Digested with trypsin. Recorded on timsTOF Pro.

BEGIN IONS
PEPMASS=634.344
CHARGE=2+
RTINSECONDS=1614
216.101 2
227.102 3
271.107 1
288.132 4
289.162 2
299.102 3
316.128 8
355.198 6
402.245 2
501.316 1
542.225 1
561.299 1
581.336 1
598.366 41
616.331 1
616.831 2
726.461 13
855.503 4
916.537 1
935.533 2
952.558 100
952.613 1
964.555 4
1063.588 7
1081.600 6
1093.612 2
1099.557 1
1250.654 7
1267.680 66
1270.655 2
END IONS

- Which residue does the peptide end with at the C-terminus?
  R, that is, arginine.

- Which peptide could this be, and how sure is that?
  WEPEKPVLGGR
Conf.: 0.99

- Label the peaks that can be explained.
  * 227.102 = internal-EP
* 288.132 = a2
* 289.162 = y3
* 316.128 = b2
* 355.198 = internal-PEK
* 402.245 = y4
* 501.316 = y5
* 542.225 = b4
* 581.336 = y6-NH3
* 598.366 = y6
* 726.461 = y7
* 855.503 = y8
* 935.533 = y9-NH3
* 952.558 = y9
* 1063.588 = y10-H2O
* 1081.600 = y10
* 1267.680 = prec